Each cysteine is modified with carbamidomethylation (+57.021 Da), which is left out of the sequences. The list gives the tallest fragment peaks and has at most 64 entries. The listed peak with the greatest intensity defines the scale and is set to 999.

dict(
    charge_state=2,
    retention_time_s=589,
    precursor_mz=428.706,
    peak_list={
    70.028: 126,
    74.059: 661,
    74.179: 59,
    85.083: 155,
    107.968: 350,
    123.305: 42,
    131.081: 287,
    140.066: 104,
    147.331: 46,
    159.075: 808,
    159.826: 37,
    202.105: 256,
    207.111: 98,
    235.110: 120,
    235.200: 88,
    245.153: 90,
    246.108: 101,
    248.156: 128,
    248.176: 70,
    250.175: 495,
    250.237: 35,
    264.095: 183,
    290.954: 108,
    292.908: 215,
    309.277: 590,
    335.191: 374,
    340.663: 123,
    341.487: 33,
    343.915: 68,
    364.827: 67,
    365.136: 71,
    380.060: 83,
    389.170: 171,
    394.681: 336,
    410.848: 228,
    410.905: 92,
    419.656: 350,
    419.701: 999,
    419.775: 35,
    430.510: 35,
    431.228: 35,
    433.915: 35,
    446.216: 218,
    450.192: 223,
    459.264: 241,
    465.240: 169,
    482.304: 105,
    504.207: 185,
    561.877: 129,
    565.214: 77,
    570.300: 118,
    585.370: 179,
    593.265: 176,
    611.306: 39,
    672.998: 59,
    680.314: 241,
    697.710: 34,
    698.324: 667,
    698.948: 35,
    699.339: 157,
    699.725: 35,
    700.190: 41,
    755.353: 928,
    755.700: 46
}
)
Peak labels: y2 +TK 248.156, y3 +S 335.191, y5 +FE 611.306, y6 +S 698.324, y7 +G 755.353, b2 +TG 159.075, b3 +S 246.108, y4-H2O 446.216, y6-H2O 680.314, y6-H2O(2+) 340.663, b5-H2O 504.207, a1 74.059, a2 131.081, prec-H2O(2+) 419.701
Best candidate: TGSFESTK
Conf.: 98%
Close rivals: none close
Formula: C36H57N9O15; Intensity explained: 46%; Backbone bonds with an ion: 5 of 7; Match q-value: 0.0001; Source protein: DUF7314 domain-containing protein (HFX_0809, I3R2S1); Organism: Haloferax mediterranei; Measured neutral mass: 855.397 Da; Residues the ladder does not order: F4-E5, T7-K8

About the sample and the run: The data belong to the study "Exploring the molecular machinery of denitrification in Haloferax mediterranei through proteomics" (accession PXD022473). The sample material stems from Haloferax mediterranei ATCC 33500. Sample conditions: strain: R-4 (ATCC 33500); material: membrane fraction (detergent micelles); genotype: wild type; treatment: anaerobic with 50 mM nitrate (denitrifying); time: 6 days anaerobic incubation; medium: 20% salt water with 0.5% yeast extract; extract: Triton X-100 solubilised membrane proteins; method: reversed-phase peptide LC, positive ESI QTOF, Auto MS/MS. Digest: trypsin. Acquired with CID fragmentation.